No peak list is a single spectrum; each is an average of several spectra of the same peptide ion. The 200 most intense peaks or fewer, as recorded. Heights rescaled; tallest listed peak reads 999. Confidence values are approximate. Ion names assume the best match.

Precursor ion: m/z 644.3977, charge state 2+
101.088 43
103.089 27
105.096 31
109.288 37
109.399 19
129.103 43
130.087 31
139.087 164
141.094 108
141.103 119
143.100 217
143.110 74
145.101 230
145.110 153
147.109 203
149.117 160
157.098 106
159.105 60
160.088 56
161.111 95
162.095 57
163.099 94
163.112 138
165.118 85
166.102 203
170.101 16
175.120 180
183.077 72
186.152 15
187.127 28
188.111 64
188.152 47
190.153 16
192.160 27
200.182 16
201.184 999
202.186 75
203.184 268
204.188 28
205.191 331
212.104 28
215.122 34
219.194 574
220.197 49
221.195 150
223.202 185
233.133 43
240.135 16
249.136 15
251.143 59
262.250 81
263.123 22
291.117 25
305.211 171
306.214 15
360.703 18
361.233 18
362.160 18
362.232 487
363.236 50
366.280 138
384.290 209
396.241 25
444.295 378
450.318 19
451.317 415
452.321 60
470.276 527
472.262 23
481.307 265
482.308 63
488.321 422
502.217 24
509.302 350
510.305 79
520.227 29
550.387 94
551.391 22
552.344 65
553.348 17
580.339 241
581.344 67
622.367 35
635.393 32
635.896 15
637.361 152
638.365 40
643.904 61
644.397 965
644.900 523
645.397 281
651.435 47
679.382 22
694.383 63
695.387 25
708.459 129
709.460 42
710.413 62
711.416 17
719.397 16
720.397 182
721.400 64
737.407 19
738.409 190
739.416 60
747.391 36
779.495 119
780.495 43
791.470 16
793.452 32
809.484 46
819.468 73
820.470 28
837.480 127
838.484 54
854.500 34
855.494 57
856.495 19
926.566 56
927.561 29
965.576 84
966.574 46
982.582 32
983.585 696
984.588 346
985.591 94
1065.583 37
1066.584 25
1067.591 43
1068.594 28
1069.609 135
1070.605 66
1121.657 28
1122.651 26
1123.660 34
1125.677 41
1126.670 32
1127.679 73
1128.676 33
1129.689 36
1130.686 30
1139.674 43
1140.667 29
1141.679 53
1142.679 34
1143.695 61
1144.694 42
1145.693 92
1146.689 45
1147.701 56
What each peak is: 451.317 (y1+), 550.387 (y2+), 651.435 (y3+), 708.459 (y4+), 779.495 (y5+), 926.566 (y6+), 362.232 (b1+), 509.302 (b2+), 580.339 (b3+), 637.361 (b4+), 738.409 (b5+), 837.480 (b6+), 720.397 (b5-H2O+), 819.468 (b6-H2O+), 481.307 (a2+), 552.344 (a3+), 710.413 (a5+), 809.484 (a6+), 635.393 (precursor-H2O++), 644.397 (precursor++), 305.211 (whole tag), 306.214 (whole tag 13C), 363.236 (b1+ 13C), 452.321 (y1+ 13C), 482.308 (a2+ 13C), 510.305 (b2+ 13C), 551.391 (y2+ 13C), 553.348 (a3+ 13C), 581.344 (b3+ 13C), 635.896 (precursor-H2O++ 13C), 638.365 (b4+ 13C), 644.900 (precursor++ 13C), 645.397 (precursor++ 13C2), 709.460 (y4+ 13C), 711.416 (a5+ 13C), 721.400 (b5-H2O+ 13C), 739.416 (b5+ 13C), 780.495 (y5+ 13C), 820.470 (b6-H2O+ 13C), 838.484 (b6+ 13C), 927.561 (y6+ 13C)
Ranked matches:
1) (itraq8)-GFAGTVK(itraq8): 0.99
Modified residues: an iTRAQ 8-plex tag on the N-terminus and an iTRAQ 8-plex tag on K7; Calculated monoisotopic mass: 1286.7808 Da; Matched intensity: 35%; Bond coverage: 6 of 6

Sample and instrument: Source species: Escherichia coli. Fragmentation was done with HCD.